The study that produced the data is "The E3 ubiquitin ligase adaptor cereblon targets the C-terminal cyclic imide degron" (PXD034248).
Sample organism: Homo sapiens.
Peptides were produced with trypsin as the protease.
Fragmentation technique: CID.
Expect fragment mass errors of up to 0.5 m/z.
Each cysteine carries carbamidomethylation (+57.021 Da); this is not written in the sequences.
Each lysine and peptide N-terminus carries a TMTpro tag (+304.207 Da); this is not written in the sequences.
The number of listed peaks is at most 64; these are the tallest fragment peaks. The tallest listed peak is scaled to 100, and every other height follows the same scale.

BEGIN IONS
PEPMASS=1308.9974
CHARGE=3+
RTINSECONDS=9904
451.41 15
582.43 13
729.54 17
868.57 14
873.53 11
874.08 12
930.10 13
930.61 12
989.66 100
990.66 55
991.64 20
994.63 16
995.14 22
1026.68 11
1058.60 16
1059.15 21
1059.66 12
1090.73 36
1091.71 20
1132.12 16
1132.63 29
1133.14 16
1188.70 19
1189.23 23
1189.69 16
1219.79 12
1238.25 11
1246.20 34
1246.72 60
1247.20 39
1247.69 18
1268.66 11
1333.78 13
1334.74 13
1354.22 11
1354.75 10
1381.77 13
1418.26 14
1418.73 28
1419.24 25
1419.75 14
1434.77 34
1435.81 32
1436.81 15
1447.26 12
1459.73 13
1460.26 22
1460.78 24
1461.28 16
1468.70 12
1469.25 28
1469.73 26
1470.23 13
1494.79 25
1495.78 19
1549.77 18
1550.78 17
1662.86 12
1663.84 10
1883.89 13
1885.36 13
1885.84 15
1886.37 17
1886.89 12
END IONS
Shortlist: {"ASFEEASNQLINHIEQFLDTNETPYFMK": "high"}
Calculated mass: 3923.9537 Da; Mass error: +4.2 ppm; Share of listed intensity explained: 49%; Bonds covered: 19 of 27; Protein's organism: Homo sapiens
Explained peaks: y1+ (451.41); y2+ (582.43); y3+ (729.54); b5+ (868.57); b13++ (873.53); b14++ (930.10); y5+ (989.66); y5+ M+1 (990.66); b15++ (994.63); b7+ (1026.68); b16++ (1058.60); y15++ or y6+ (1090.73); b17++ (1132.12); b18++ (1188.70); y7+ (1219.79); b19++ (1246.20); b9+ (1268.66); y8+ (1333.78); b10+ (1381.77); b22++ (1418.26); y9+ (1434.77); y9+ M+1 (1435.81); b23-H2O++ (1459.73); b23++ (1468.70); b11+ (1494.79); b11+ M+1 (1495.78); y10+ (1549.77); y10+ M+1 (1550.78); y11+ (1662.86); y11+ M+1 (1663.84)